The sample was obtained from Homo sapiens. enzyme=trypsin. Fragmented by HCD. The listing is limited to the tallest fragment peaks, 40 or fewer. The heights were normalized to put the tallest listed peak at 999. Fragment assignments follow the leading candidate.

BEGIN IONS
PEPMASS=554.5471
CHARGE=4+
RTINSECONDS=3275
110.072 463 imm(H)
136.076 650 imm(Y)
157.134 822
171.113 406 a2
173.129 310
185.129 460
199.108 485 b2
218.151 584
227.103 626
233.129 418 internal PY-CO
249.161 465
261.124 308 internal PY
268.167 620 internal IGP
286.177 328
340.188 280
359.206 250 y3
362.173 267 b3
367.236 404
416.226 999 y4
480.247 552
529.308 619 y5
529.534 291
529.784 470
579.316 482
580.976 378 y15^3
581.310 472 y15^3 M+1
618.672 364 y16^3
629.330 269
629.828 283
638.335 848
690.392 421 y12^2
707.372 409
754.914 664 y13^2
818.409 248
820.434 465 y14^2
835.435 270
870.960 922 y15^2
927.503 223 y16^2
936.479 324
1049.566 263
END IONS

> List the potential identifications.
TPYLTMEEITRTIHIGPSR, probability 99%

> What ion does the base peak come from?
You are looking at y4 at m/z 416.226, which corresponds to the last 4 residues (GPSR), charge 1+.